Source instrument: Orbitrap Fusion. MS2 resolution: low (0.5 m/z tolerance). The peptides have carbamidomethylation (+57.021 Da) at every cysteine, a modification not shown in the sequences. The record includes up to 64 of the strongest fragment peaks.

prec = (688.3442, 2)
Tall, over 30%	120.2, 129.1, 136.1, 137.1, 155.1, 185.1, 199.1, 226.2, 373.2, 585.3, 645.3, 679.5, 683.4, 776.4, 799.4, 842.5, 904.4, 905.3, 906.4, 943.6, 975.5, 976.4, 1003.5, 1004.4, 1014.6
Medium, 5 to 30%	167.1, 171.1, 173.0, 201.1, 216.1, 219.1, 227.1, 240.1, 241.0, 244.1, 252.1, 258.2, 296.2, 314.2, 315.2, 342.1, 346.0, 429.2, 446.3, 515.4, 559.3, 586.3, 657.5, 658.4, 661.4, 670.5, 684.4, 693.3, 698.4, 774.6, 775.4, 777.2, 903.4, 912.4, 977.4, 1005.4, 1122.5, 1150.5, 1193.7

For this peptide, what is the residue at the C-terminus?
Lysine [K].

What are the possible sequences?
R[+10.0083]FDESMQVFAK[+8.0142] (confident)

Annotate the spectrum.
120.2 F immonium | 137.1 y1-H2O | 155.1 y1 | 226.2 y2 | 296.2 b2-H2O | 314.2 b2 | 373.2 y3 | 429.2 b3 | 645.3 b5 | 679.5 precursor-H2O^2 | 776.4 b6 | 777.2 b6 13C | 904.4 b7 | 905.3 b7 13C | 1003.5 b8 | 1004.4 b8 13C | 1122.5 a9 | 1150.5 b9

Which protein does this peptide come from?
Vam6/Vps39-like protein (VPS39, Q96JC1), residues 361 to 371.